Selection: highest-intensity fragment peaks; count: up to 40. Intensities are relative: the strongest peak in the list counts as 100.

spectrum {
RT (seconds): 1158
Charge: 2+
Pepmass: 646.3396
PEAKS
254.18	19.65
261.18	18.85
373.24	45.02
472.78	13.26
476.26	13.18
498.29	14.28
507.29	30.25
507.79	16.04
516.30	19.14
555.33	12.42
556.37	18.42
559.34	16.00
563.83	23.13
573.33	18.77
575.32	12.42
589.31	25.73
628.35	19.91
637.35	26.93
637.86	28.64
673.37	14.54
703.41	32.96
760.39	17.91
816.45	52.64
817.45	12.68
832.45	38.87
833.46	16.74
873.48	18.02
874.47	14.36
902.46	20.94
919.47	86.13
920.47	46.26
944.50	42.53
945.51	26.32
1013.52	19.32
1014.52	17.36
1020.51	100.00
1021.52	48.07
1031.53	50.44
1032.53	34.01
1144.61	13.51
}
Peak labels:
- 254.18: b3-18
- 261.18: y2
- 373.24: b4
- 472.78: b9^2
- 476.26: y4
- 516.30: b10^2
- 575.32: y5
- 589.31: b6
- 637.35: prec-18^2
- 703.41: y6
- 816.45: b8
- 817.45: b8 M+1
- 832.45: y7
- 833.46: y7 M+1
- 902.46: y8-17
- 919.47: y8
- 920.47: y8 M+1
- 944.50: b9
- 945.51: b9 M+1
- 1013.52: b10-18
- 1020.51: y9
- 1021.52: y9 M+1
- 1031.53: b10
- 1032.53: b10 M+1
- 1144.61: b11
Candidates:
#1 ASLTSEKVQSLE	very strong
Chemical formula: C54H94N14O22; Calculated monoisotopic mass: 1290.6667 Da; Mass error: -1.6 ppm; Matched intensity: 75%; Cleavages seen: 9 of 11; From protein: Microtubule-associated protein 1B (MAP1B, P46821); Taxon: Homo sapiens; Neutral mass: 1290.665 Da; Termini: one end was not made by the enzyme; Order not fixed by the main ion series: A1-L3

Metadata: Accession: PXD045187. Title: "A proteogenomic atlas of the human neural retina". Species sampled: Homo sapiens. Proteogenomic atlas of the healthy human neural retina, combining long-read RNA sequencing, whole-genome sequencing and shotgun proteomics to find novel transcript and protein isoforms. Neural retina from three donors without visual impairment was digested with several proteases to maximise coverage and searched against a custom database of predicted novel open reading frames. Experimental condition: material: neural retina; clinical group: healthy (no visual impairment). Proteins were proteolysed with chymotrypsin. The experiment used timsTOF Pro 2 as its mass spectrometer. Fragment m/z values are accurate only to about 0.5.